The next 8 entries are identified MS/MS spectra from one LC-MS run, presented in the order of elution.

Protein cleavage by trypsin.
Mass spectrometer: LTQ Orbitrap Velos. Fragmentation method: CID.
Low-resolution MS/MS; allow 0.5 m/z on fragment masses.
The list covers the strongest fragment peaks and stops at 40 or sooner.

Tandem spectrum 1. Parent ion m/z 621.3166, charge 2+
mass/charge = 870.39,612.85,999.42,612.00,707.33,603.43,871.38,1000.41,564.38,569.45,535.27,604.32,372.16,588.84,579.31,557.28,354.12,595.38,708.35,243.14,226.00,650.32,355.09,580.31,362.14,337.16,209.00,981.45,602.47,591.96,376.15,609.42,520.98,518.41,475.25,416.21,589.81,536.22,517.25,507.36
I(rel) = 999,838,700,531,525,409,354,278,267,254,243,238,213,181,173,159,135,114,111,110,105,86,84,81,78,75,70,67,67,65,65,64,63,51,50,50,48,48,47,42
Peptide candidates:
1. NKEYGAYQLR	99%
Peaks accounted for: {"b2-17": 226.00, "b2": 243.14, "b3-18": 354.12, "b3": 372.16, "y3": 416.21, "a4": 507.36, "b4-18": 517.25, "b4": 535.27, "b4 13C": 536.22, "y9^2": 564.38, "y4": 579.31, "y4 13C": 580.31, "precursor-18^2": 612.00, "y5": 650.32, "y6": 707.33, "y6 13C": 708.35, "y7": 870.39, "y7 13C": 871.38, "y8-18": 981.45, "y8": 999.42, "y8 13C": 1000.41}

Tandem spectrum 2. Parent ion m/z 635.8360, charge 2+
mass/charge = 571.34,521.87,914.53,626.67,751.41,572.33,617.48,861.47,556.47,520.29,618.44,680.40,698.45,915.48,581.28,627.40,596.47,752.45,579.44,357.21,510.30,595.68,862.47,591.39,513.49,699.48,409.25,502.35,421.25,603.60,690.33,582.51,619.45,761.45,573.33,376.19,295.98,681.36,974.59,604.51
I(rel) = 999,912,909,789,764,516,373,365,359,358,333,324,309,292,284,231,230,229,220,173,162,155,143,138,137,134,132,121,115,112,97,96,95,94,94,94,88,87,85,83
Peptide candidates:
1. LDKYAVAYAEK	99%
Peaks accounted for: {"b3": 357.21, "y7^2": 376.19, "b4-18": 502.35, "y4": 510.30, "b4": 520.29, "y9^2": 521.87, "y10^2": 579.44, "y5": 581.28, "b5": 591.39, "precursor-18^2": 626.67, "y6": 680.40, "y6 13C": 681.36, "b6": 690.33, "y7": 751.41, "y7 13C": 752.45, "b7": 761.45, "y8": 914.53, "y8 13C": 915.48}

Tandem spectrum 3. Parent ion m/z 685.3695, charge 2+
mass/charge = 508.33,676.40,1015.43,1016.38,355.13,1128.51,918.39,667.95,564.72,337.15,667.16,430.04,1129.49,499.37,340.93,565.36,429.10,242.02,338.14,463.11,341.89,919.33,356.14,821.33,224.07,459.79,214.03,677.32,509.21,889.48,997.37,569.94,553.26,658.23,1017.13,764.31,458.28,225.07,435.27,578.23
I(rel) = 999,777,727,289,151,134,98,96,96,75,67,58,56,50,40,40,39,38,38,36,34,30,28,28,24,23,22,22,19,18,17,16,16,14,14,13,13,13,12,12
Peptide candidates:
1. QILPPGSVDNTTK	99%
Peaks accounted for: {"a2": 214.03, "b2-18": 224.07, "b2": 242.02, "b3-18": 337.15, "b3": 355.13, "b3 13C": 356.14, "y9^2": 459.79, "y4": 463.11, "y10-18^2": 499.37, "y10^2": 508.33, "y11^2": 564.72, "y5": 578.23, "precursor-18^2": 676.40, "y8": 821.33, "y9": 918.39, "y9 13C": 919.33, "y10": 1015.43, "y10 13C": 1016.38, "y11": 1128.51, "y11 13C": 1129.49}

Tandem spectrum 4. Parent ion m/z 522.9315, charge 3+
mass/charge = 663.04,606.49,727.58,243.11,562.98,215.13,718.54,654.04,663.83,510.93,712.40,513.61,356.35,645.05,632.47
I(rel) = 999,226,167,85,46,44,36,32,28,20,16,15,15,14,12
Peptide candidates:
1. IEISSTSHPFYTGK	90%
Peaks accounted for: {"a2": 215.13, "b2": 243.11, "b3": 356.35, "y10^2": 562.98, "y11^2": 606.49, "y12-18^2": 654.04, "y12^2": 663.04, "y6": 712.40, "y13^2": 727.58}

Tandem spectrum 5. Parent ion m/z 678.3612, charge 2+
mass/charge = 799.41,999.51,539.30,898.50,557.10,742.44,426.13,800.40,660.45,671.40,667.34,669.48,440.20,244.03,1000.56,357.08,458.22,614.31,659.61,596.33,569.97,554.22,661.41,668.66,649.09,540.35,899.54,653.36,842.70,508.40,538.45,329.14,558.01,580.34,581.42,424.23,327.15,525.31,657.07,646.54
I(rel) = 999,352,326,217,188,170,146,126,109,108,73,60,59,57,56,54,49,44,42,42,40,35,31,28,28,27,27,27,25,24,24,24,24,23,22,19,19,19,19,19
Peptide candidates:
1. DGAITVGAPAVEGAK	90%
Peaks accounted for: {"b3": 244.03, "a4": 329.14, "b4": 357.08, "b5-18": 440.20, "b5": 458.22, "b6-18": 539.30, "b6-18 13C": 540.35, "y12^2 or b6": 557.10, "b7-18": 596.33, "b7": 614.31, "y7-18": 653.36, "b8-18": 667.34, "precursor-18^2": 669.48, "y7": 671.40, "y8": 742.44, "y9": 799.41, "y9 13C": 800.40, "y10": 898.50, "y10 13C": 899.54, "y11": 999.51, "y11 13C": 1000.56}

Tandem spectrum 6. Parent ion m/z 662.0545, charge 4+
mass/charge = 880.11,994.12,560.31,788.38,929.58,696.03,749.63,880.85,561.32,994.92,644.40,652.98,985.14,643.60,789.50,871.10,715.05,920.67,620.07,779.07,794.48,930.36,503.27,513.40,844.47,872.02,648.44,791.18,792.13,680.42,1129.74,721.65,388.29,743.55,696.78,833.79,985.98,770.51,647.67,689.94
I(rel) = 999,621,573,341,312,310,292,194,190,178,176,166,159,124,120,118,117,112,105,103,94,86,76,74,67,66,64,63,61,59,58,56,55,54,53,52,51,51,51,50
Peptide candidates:
1. GTLQPDNTHSNEFDSDVEVGDLQK	90%
Peaks accounted for: {"y3": 388.29, "y4": 503.27, "y5": 560.31, "y5 13C": 561.32, "b12^2": 647.67, "b13^2": 721.65, "y20^3": 749.63, "b14^2": 779.07, "y7": 788.38, "y7 13C": 789.50, "b16-18^2": 871.10, "b16^2": 880.11, "b17-18^2": 920.67, "b17^2": 929.58, "b18-18^2": 985.14, "b18^2": 994.12, "b21^2": 1129.74}

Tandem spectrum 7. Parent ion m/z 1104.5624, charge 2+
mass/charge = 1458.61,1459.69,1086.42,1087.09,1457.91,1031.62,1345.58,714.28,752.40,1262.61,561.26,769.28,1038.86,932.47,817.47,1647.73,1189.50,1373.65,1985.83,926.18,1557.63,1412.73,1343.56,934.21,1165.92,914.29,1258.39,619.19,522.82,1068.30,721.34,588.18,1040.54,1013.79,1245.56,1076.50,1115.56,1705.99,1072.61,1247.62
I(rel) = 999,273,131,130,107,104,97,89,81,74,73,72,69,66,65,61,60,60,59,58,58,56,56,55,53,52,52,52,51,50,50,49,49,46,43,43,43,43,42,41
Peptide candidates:
1. ITDSFSVPVFAQVAANPSTEK	90%
Peaks accounted for: {"y10^2": 522.82, "y5": 561.26, "y8": 817.47, "b10-17": 1076.50, "y11": 1115.56, "y12-17": 1245.56, "y12": 1262.61, "y13-18": 1343.56, "b13-18": 1373.65, "y14": 1458.61, "y14 13C": 1459.69, "y15": 1557.63, "b16": 1647.73}

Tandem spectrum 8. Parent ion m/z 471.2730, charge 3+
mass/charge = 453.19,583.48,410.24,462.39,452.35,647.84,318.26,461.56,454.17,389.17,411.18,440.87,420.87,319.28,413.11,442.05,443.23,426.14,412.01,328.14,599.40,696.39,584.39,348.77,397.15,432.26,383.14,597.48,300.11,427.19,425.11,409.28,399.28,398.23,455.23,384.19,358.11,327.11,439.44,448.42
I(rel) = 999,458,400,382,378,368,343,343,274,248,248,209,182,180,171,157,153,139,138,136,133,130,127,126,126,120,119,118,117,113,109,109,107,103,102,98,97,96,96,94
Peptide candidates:
1. LELPSGVEVEIKV	90%
Peaks accounted for: {"a3": 328.14, "b7^2": 348.77, "b4": 453.19, "b4 13C": 454.17, "b12^2": 647.84, "b7": 696.39}